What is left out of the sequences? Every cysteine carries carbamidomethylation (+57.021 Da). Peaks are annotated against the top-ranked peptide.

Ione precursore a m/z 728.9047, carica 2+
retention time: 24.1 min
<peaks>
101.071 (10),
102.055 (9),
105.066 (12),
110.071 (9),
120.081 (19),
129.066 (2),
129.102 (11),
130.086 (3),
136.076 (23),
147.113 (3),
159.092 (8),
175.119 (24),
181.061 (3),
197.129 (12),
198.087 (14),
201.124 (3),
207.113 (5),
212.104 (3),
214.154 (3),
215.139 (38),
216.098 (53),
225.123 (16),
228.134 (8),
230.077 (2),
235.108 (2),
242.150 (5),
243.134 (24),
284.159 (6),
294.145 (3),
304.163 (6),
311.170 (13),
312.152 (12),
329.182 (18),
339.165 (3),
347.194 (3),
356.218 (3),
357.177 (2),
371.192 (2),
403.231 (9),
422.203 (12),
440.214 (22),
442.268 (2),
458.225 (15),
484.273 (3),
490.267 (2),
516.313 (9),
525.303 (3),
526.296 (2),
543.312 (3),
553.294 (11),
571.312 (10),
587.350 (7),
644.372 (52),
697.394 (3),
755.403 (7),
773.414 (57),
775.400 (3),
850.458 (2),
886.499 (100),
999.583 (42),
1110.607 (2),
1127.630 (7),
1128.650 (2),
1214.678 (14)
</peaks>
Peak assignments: immonium Q = 101.071 | a1 = 102.055 | internal GA = 129.066 | y1 = 175.119 | internal SQ-H2O = 198.087 | internal LS = 201.124 | internal QI-CO = 214.154 | a2 = 215.139 | internal SQ = 216.098 | b2-H2O = 225.123 | internal QI = 242.150 | b2 = 243.134 | y2 = 304.163 | internal LSQ-H2O = 311.170 | b3-H2O = 312.152 | internal LSQ = 329.182 | internal ILE = 356.218 | internal LEGA = 371.192 | y3 = 403.231 | b4-H2O = 440.214 | internal LSQI = 442.268 | b4 = 458.225 | internal QILE = 484.273 | y4 = 516.313 | a5 = 543.312 | b5-H2O = 553.294 | b5 = 571.312 | y5 = 587.350 | y6 = 644.372 | y7-H2O = 755.403 | y7 = 773.414 | y8 = 886.499 | y9 = 999.583 | y10-NH3 = 1110.607 | y10 = 1127.630 | y10 13C = 1128.650 | y11 = 1214.678
Best hit: ELSQILEGAIVER
Probability correct: 99%
Also possible: none
PTMs: none
Elemental formula: C63H109N17O22
Monoisotopic mass: 1455.7933 Da
Error: +1.1 ppm
Matched intensity: 79%
Bond coverage: 11 of 12
Order taken from the database: E1-L2

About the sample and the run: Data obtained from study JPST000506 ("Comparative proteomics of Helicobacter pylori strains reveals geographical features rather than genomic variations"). Cleaved with trypsin.